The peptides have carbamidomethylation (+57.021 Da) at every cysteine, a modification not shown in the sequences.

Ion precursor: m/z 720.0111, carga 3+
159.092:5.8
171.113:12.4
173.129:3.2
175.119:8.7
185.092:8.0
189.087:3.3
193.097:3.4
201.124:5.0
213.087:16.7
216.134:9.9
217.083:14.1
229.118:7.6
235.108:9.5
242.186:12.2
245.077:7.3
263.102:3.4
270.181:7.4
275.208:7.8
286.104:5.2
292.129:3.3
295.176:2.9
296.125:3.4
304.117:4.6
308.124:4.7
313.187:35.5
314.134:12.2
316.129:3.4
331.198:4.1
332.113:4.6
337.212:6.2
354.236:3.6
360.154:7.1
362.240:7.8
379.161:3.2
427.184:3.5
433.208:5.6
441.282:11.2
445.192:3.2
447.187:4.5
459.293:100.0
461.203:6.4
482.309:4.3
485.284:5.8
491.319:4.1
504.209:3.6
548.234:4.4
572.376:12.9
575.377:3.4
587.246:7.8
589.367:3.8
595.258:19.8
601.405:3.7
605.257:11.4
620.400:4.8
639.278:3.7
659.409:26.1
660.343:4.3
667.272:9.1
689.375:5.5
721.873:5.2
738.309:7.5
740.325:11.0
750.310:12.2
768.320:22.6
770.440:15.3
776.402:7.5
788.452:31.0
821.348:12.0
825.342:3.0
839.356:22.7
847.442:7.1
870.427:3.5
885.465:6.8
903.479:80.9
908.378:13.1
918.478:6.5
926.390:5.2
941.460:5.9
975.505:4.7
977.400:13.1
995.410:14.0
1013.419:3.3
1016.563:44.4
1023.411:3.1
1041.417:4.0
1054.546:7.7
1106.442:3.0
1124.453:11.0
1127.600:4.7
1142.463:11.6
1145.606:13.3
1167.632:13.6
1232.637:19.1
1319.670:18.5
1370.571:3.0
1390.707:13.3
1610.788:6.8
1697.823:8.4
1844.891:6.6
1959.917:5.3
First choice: TPDFSGYASSELDESLPSKK (prob. 95%) / PTDFSGYASSELDESLPSKK (prob. 5%)
PTMs: none
Elemental formula: C94H144N22O36
Precursor mass error: +0.1 ppm
Intensity explained: 79%
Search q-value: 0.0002
Protein: Gamma-tubulin complex component (LOC112286005, A0A2K1K833)
Measured neutral mass: 2157.011 Da
Annotated peaks (best match): y2+ +KK = 275.208, y3+ +S = 362.240, y4+ +P = 459.293, y5+ +L = 572.376, y6+ +S = 659.409, y7+ +E = 788.452, y8+ +D = 903.479, y9+ +L = 1016.563, y10+ +E = 1145.606, y11+ +S = 1232.637, y12+ +S = 1319.670, y12++ = 660.343, y13+ +A = 1390.707, y15+ +GY = 1610.788, y16+ +S = 1697.823, y17+ +F = 1844.891, y18+ +D = 1959.917, b3+ +TPD = 314.134, b4+ +F = 461.203, b5+ +S = 548.234, b6+ +G = 605.257, b7+ +Y = 768.320, b8+ +A = 839.356, b9+ +S = 926.390, b10+ +S = 1013.419, b11+ +E = 1142.463, b13+ +LD = 1370.571, y4-H2O+ = 441.282, y7-H2O+ = 770.440, y8-H2O+ = 885.465, y10-H2O+ = 1127.600, b3-H2O+ = 296.125, b6-H2O+ = 587.246, b7-H2O+ = 750.310, b8-H2O+ = 821.348, b9-H2O+ = 908.378, b10-H2O+ = 995.410, b11-H2O+ = 1124.453, a2+ = 171.113, a4+ = 433.208, a7+ = 740.325, internal SL-CO = 173.129, internal PS = 185.092, internal SE-CO = 189.087, internal SL = 201.124, internal PD = 213.087, internal SK = 216.134, internal SE = 217.083, internal LD = 229.118, internal FS = 235.108, internal DE = 245.077, internal DF = 263.102, internal SSE-H2O = 286.104, internal FSG = 292.129, internal PSK-H2O = 295.176, internal SSE = 304.117, internal SGY = 308.124, internal PSK = 313.187, internal PDF = 360.154, internal SGYA = 379.161, internal SELD = 445.192, internal PDFS = 447.187, internal PDFSG = 504.209, internal PDFSGY = 667.272

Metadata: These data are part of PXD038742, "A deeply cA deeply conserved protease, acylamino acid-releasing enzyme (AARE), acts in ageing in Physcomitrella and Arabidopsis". The study examines the role of acylamino acid-releasing enzymes (AARE), proteases acting on oxidized proteins, in plant ageing in the moss Physcomitrella and in Arabidopsis. Proteomics here covers immunoprecipitations of Citrine-tagged PpAARE isoforms from Physcomitrella protonema to identify the tagged protein and its interaction partners, including other AARE isoforms. Experimental condition: organism: Physcomitrella patens. Protease: trypsin. Tandem mass spectra were obtained on Q Exactive.